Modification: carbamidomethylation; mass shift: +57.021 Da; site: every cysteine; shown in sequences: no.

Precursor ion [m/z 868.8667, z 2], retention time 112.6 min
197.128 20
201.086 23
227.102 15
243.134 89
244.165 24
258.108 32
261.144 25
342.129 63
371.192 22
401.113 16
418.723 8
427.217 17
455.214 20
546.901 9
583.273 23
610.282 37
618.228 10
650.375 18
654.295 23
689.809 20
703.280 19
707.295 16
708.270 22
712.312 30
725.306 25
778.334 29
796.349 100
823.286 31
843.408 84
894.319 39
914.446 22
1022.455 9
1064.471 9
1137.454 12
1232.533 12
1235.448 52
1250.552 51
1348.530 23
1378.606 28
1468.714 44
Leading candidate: DAKS[+79.9663]PEDAPEDIGAEL [99%]
Elemental formula: C69H110N17O33P
Mass error: -0.1 ppm
Bond coverage: 6 of 15
Precursor neutral mass: 1735.719 Da
Peptide ends: one end was not made by the enzyme
Stretches of unproven order: D1-D7, P9-D11, E15-L16
Identified fragments:
197.128 20 n/a
201.086 23 int AE
227.102 15 int PE
243.134 89 y2-H2O
244.165 24 n/a
258.108 32 int GAE
261.144 25 y2
342.129 63 int PED
371.192 22 y4-H2O
401.113 16 n/a
418.723 8 n/a
427.217 17 n/a
455.214 20 int PEDI
546.901 9 n/a
583.273 23 int PEDIGA
610.282 37 b6-H3PO4
618.228 10 b11++
650.375 18 n/a
654.295 23 b13-H3PO4++
689.809 20 b14-H3PO4++
703.280 19 b13++
707.295 16 n/a
708.270 22 n/a
712.312 30 n/a
725.306 25 b7-H3PO4
778.334 29 n/a
796.349 100 b8-H3PO4
823.286 31 b7
843.408 84 y8
894.319 39 b8
914.446 22 y9
1022.455 9 n/a
1064.471 9 n/a
1137.454 12 n/a
1232.533 12 n/a
1235.448 52 b11
1250.552 51 b12-H3PO4
1348.530 23 b12
1378.606 28 b14-H3PO4
1468.714 44 n/a

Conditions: Species of origin: Carassius carassius. Proteins were proteolysed with trypsin. MS/MS acquired on Q Exactive.